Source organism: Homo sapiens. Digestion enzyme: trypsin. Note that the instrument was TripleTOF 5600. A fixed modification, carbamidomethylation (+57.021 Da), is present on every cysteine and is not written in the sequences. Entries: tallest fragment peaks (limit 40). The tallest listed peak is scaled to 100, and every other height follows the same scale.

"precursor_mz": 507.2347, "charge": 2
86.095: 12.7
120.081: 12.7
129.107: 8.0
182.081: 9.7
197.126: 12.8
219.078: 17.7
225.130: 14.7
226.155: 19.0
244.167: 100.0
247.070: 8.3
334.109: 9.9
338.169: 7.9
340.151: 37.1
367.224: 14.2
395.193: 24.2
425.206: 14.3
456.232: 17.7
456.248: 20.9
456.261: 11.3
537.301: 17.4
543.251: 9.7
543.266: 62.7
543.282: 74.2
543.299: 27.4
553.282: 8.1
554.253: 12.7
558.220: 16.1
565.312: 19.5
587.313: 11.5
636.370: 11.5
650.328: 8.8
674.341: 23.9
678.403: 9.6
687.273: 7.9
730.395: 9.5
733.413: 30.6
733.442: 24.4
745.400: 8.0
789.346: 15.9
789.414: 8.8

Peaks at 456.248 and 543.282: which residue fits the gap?
Delta = 87.034; match: serine (S) (residue mass 87.032).

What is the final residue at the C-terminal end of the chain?
Lysine, i.e. K.

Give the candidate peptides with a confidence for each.
[Gln->pyro-Glu]-QLDMSPDPK (99%)

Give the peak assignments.
244.167 y2; 543.282 y5; 340.151 b3; 456.248 y4; 226.155 y2-H2O; 558.220 b5; 789.346 y7; 197.126 a2; 86.095 Imm-L/I; 334.109 int DMS

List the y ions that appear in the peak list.
y2, y4, y5 and y7.

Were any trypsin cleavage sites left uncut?
None were missed.

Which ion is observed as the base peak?
m/z 244.167 corresponds to y2, i.e. the last 2 residues (PK), charge 1+.

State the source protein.
Collagen alpha-3(VI) chain (COL6A3, P12111), residues 2648 to 2656.